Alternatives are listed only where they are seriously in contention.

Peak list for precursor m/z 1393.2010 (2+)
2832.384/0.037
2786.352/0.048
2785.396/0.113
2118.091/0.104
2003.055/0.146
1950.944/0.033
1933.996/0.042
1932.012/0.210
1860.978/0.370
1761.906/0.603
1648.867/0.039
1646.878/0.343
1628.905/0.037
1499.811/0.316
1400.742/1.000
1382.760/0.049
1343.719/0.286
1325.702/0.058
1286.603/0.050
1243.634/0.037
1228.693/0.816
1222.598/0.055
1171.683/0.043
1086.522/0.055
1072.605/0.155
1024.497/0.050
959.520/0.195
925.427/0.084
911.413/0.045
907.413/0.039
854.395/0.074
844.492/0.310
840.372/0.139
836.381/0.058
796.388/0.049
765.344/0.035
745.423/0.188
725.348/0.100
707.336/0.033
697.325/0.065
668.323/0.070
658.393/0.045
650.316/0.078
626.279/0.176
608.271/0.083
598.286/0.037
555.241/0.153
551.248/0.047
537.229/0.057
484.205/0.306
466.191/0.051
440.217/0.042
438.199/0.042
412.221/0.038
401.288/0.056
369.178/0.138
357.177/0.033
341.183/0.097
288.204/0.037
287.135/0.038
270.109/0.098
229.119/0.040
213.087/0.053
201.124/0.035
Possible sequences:
#1 EVAPDGVDAAVDFVGN(+0.98)GVIDVSQELLR - 99%
PTMs: deamidation on N16; Molecular formula: C121H193N31O44; Precursor mass error: +2.0 ppm; Matched intensity: 82%; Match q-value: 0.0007; Source protein: Zinc-type alcohol dehydrogenase-like protein (SRIMR7_07040, A0ABY3YWW4); Protein positions: 205-231; Neutral mass: 2784.387 Da; Order not fixed by the main ion series: E1-V2, P4-V7, Q23-E24, L26-R27
Identified fragments: 201.124 -> a2, 213.087 -> internal-PD, 229.119 -> b2, 270.109 -> internal-PDG, 288.204 -> y2, 357.177 -> internal-VDAA, 369.178 -> internal-PDGV, 401.288 -> y3, 484.205 -> internal-PDGVD, 551.248 -> b6-H2O, 555.241 -> internal-PDGVDA, 650.316 -> b7-H2O, 658.393 -> y5, 668.323 -> b7, 745.423 -> y6, 765.344 -> b8-H2O, 836.381 -> b9-H2O, 844.492 -> y7, 854.395 -> b9, 907.413 -> b10-H2O, 925.427 -> b10, 959.520 -> y8, 1024.497 -> b11, 1072.605 -> y9, 1171.683 -> y10, 1228.693 -> y11, 1243.634 -> y24++, 1286.603 -> b13, 1325.702 -> y12-H2O, 1343.719 -> y12, 1400.742 -> y13, 1499.811 -> y14, 1646.878 -> y15, 1761.906 -> y16, 1860.978 -> y17, 1932.012 -> y18, 2003.055 -> y19, 2118.091 -> y20, 2785.396 -> prec

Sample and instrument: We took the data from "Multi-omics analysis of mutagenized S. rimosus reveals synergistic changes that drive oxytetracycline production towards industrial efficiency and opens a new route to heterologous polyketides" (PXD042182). Sample: Streptomyces rimosus subsp. rimosus. Recorded for this sample: material: cells. Digestion enzyme: trypsin. Instrument = Q Exactive HF. Fragment m/z values are singly charged equivalents where a charge could be assigned, and as recorded otherwise.